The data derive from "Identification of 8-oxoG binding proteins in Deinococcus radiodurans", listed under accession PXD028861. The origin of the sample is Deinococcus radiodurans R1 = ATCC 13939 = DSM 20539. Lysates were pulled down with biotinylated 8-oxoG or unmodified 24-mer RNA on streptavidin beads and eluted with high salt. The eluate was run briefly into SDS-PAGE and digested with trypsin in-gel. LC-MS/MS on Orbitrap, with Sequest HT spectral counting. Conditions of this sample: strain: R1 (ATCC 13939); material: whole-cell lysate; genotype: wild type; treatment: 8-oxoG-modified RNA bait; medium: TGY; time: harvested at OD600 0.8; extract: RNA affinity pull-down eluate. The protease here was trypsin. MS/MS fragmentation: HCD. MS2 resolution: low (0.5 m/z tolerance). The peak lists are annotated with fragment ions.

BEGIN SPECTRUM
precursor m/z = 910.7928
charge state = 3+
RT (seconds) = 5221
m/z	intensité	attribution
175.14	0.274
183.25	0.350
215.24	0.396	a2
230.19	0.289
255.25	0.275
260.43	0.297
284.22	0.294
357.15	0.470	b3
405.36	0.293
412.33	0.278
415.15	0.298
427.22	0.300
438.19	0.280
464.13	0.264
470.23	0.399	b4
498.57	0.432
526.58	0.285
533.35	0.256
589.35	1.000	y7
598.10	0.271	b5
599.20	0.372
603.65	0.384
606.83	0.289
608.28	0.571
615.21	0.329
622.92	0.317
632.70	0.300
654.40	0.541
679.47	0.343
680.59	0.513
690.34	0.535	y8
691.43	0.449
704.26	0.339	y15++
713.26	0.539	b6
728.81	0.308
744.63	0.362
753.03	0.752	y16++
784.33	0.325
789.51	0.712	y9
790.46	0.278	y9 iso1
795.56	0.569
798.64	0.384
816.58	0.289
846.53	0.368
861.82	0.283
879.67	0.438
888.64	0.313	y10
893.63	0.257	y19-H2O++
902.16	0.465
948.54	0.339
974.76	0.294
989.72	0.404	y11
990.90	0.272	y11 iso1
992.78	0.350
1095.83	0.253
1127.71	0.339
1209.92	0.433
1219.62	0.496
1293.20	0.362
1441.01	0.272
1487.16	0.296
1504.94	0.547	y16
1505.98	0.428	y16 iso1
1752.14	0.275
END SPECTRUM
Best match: QNNLQDVDVSIPLGTM[Oxidation]TVVTGPSGSGK, 0.90
PTMs: oxidation on M16; Theoretical neutral mass: 2729.3542 Da; Precursor mass error: +0.9 ppm; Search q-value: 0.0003; From protein: UvrABC system protein A (uvrA, Q46577); Residues: 659-685; Species: Deinococcus radiodurans